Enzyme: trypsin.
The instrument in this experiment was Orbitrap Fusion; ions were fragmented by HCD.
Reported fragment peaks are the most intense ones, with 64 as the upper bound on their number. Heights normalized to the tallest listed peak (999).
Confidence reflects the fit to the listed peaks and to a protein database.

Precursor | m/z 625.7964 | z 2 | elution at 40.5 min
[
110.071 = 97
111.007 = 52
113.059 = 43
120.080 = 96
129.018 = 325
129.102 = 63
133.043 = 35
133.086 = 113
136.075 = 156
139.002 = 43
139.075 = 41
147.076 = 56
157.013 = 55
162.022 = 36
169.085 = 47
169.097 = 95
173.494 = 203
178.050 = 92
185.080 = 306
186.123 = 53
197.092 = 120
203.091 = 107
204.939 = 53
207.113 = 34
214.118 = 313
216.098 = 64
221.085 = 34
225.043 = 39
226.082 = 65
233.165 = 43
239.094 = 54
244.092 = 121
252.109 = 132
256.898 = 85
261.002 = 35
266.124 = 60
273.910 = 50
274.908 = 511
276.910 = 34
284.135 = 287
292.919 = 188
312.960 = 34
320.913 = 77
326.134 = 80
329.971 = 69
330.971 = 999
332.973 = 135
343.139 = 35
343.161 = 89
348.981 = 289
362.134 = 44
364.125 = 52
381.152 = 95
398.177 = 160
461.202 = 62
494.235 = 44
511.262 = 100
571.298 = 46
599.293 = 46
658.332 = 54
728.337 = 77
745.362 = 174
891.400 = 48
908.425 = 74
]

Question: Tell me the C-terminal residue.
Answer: Residue: glutamine (Q).

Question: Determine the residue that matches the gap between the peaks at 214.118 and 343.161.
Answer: Difference 129.043, in line with glutamate (E) (residue mass 129.043).

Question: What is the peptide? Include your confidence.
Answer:
#1 VNEYSFLNHQ	0.99

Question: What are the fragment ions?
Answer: 147.076: y1 | 284.135: y2 | 398.177: y3 | 511.262: y4 | 658.332: y5 | 745.362: y6 | 908.425: y7 | 214.118: b2 | 343.161: b3 | 266.124: y2-H2O | 381.152: y3-NH3 | 494.235: y4-NH3 | 728.337: y6-NH3 | 891.400: y7-NH3 | 197.092: b2-NH3 | 326.134: b3-NH3 | 186.123: a2 | 110.071: immonium H | 120.080: immonium F | 136.075: immonium Y